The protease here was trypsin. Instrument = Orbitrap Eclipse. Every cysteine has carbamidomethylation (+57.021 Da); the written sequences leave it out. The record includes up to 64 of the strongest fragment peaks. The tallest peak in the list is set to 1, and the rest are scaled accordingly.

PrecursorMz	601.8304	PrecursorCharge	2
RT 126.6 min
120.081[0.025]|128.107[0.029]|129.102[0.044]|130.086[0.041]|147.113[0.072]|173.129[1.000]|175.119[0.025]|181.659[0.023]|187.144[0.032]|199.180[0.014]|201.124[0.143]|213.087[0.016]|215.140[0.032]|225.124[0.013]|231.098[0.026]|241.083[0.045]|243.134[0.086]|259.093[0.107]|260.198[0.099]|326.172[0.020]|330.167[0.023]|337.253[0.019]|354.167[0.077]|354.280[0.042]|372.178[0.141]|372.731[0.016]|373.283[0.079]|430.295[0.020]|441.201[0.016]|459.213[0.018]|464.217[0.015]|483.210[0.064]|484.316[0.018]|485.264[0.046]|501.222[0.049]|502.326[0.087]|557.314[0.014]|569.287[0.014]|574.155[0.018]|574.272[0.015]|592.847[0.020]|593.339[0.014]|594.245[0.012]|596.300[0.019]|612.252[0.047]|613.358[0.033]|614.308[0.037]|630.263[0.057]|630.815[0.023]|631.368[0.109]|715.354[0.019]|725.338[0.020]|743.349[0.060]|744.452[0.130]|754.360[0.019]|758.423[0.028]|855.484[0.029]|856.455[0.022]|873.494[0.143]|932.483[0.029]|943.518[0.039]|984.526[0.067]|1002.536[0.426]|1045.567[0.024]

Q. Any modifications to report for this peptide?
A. No, there is none to report.

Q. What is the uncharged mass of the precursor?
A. 1201.646 Da, the result of (m/z minus 1.00728) times 2.

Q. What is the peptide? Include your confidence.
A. SIEELEELLK - 99%

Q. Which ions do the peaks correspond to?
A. y(1)-H2O 129.102, y(1)-NH3 130.086, y(1) 147.113, a(2) 173.129, b(2) 201.124, internal-IE-CO 215.140, internal-IE-H2O 225.124, internal-EE-CO 231.098, internal-EE-H2O 241.083, internal-IE 243.134, internal-EE 259.093, y(2) 260.198, b(3) 330.167, internal-IEE-H2O 354.167, internal-IEE 372.178, y(6) 2+ 372.731, y(3) 373.283, b(4)-H2O 441.201, b(4) 459.213, y(4)-H2O 484.316, internal-IEEL 485.264, internal-EELE 501.222, y(4) 502.326, y(5)-H2O 613.358, y(5) 631.368, y(6) 744.452, y(7)-H2O 855.484, y(7) 873.494, y(8)-H2O 984.526, y(8) 1002.536

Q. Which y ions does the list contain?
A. y1, y2, y3, y4, y5, y6, y7 and y8.